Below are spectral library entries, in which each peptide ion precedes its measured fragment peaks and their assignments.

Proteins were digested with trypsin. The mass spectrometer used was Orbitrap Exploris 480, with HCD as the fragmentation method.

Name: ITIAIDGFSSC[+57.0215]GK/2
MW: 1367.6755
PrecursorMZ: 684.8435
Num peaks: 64
101.0705 5
102.3914 3
118.7326 4
120.0806 29 imm. F
129.1021 7 y(1)-H2O
130.0857 6 y(1)-NH3
136.0758 4
147.1127 18 y(1)
159.1124 14
169.0972 7
173.1282 15
180.1019 3
186.0872 4
187.1074 28 y(2)-NH3
187.1408 4
201.1228 10
203.1187 3
207.1126 4
215.1380 10 b(2)
216.0978 3
233.1644 23
235.1073 7
243.1345 3
260.1959 6
261.1595 13
282.1806 47
300.1913 13
310.2134 3 b(3)-H2O
348.1920 6
373.2810 4
419.2646 5
460.3149 6
525.7864 3
534.7910 6
547.3475 8
618.3804 13
697.8790 3
730.4187 3
742.3232 4 y(7)
746.4391 6
747.4460 9
748.4114 4
809.3842 3
833.4725 19
834.4743 32
857.3449 6 y(8)
884.4189 4
885.4752 3
903.4922 6
904.4579 6
920.5027 43
921.5062 84
923.4977 5
970.4306 4 y(9)
1041.4662 5 y(10)
1050.5656 5
1051.5542 4
1067.5750 30
1068.5741 100
1070.5627 8
1090.5173 4
1108.5529 4
1181.6591 15
1268.6938 15
Reliability: very high, 99%

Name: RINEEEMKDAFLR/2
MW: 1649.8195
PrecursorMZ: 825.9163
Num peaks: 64
110.0712 8
129.1020 15
136.0748 7
147.1124 6
157.1082 7 y(1)-H2O
166.0601 6
175.1186 45 y(1)
202.0819 7
216.0982 7
235.1186 45
244.1278 6
272.1223 11
315.1666 10 internal-KDA
334.1847 12
433.2493 6
467.2975 14
506.3080 60 y(4)
552.2346 7
564.3014 6
642.3156 6 b(5)
680.2914 11
695.3663 6
708.3423 5
713.3778 9
735.3464 9
761.4042 11
762.3777 75
771.3582 7 b(6)
776.8748 10
782.4990 15
793.9277 9
794.4124 10
795.8990 7
796.4040 8
797.3673 8
807.3494 13
808.3688 17
808.8933 7
809.4749 11
816.4016 10
816.9051 26 p-H2O²⁺
817.4033 100 p-NH3²⁺
870.4468 13
871.4524 15
880.4579 6 y(7)
902.4297 8
961.4510 9
988.4767 7
1009.5029 6 y(8)
1031.4839 6
1033.4915 6
1034.5190 8
1052.4813 6
1131.5568 18
1138.5425 8 y(9)
1145.5247 52 b(9)
1149.5382 8
1217.5468 19
1244.6489 8
1307.6166 13
1316.6205 25
1415.6907 11
1476.7028 14 b(12)
1494.7269 8 y(12)
Reliability: very high, 99%

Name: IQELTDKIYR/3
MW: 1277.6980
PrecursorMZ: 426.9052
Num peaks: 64
101.0709 19 imm. Q
102.0549 30 imm. E
104.0526 26
110.0711 84
120.0805 74
129.1019 100
130.0859 28
136.0753 71 imm. Y
147.1125 48
157.1332 53
173.1281 29
175.1185 59 y(1)
185.1285 31
185.1638 41
187.1440 36
199.1800 14
201.0869 31
201.1227 28
204.1343 14
213.1597 15
215.1388 38
221.1025 21
221.1285 81
249.0965 58
249.1600 22
251.1500 14
267.1087 48
314.1720 26
328.1875 18
338.1774 15
356.1719 14
359.2385 47
361.7360 25
380.1926 17
398.2204 15 y(6)²⁺
417.2501 35
417.7579 30
451.2652 15 y(3)
454.7632 16 y(7)²⁺
472.3233 64
474.2650 20
510.2759 29 y(8)-H2O²⁺
519.2868 16 y(8)²⁺
539.2663 15
574.3082 45 y(9)-H2O²⁺
574.8024 79 y(9)-NH3²⁺
579.3611 16 y(4)
583.2957 20
585.4077 75
603.3073 73
624.3083 19
638.3539 19
641.3354 43
651.3448 39
666.3716 25
667.3701 39
694.3877 22 y(5)
721.3986 27
738.3776 62
740.3980 69
750.3806 19
752.4020 27
795.4426 25
908.5171 17 y(7)
Reliability: very high, 99%

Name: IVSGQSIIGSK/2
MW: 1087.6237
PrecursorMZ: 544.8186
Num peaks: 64
101.0708 11 imm. Q
110.0711 39
120.0807 27
129.0661 9
129.1022 38 y(1)-H2O
130.0863 17 y(1)-NH3
136.0755 53
144.0804 17
147.1126 38 y(1)
166.0613 8
171.1118 8
173.1283 16
175.1193 8
177.1024 8
183.1127 6
183.1491 7
185.1646 75 a(2)
196.1443 14
197.1276 19
201.1232 13
213.1590 24 b(2)
214.1547 27
223.1083 10
224.1397 8
232.1396 12
237.1345 12
242.1486 9
246.1241 7
291.1665 10 y(3)
294.1810 8
354.1423 6
381.2121 22
404.2518 9 y(4)
414.2428 8
424.2183 12
442.7268 25
494.2978 7
503.2547 12
515.3176 14
526.7816 7
527.2725 7
535.7849 45
536.2795 68
558.3576 6
578.2617 13
604.3678 9 y(6)
631.3559 13
673.3892 8
675.3551 9
713.3898 22
746.3730 9
774.4344 12
789.4444 12 y(8)
815.4713 7
827.4819 6
838.4062 9
847.4290 39
876.4773 100 y(9)
889.4576 22
890.4314 6
925.4412 18
926.4572 6
975.5520 11 y(10)
990.5098 10
Reliability: very high, 99%

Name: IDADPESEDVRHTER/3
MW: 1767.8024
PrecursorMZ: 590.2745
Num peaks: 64
110.0711 6 imm. H
129.1019 8
130.0863 2
138.0545 3
147.1122 3
155.0818 1
157.1339 1
159.0769 1 internal-DA-CO
175.1184 6 y(1)
183.1127 5
187.0714 2 internal-DA
200.1391 1
201.1228 12 a(2)
204.1331 2
219.0795 1
227.1030 1 internal-PE
229.1178 21 b(2)
300.1543 3 b(3)
302.0960 3 internal-DAD
317.2180 2
399.2217 12 y(6)²⁺
415.1808 4 b(4)
452.2149 5
456.7370 2 y(7)²⁺
481.5833 5
481.9164 5
514.2513 1
519.9247 12
540.2890 1
541.3033 1
542.2695 1 y(4)
552.2715 2
552.6115 2
554.2882 2
557.8077 6
558.2026 2 internal-PESED
558.3010 7
564.7727 6 y(9)²⁺
581.8123 2
582.2986 1
584.2830 3
584.6179 5
584.9451 3
629.2938 3 y(10)²⁺
668.8192 2 y(11)-H2O²⁺
669.3101 5 y(11)-NH3²⁺
677.6982 2
677.8199 100 y(11)²⁺
709.4013 1
726.8259 1 y(12)-NH3²⁺
735.3323 11 y(12)²⁺
762.3484 2
770.8526 33 y(13)²⁺
790.4286 2
797.4366 3 y(6)
807.4788 1
819.3708 2
819.8583 3 y(14)-NH3²⁺
828.3649 40 y(14)²⁺
862.4024 1
922.5046 1
960.5272 3
1051.5343 2
1180.5314 1
Reliability: very high, 99%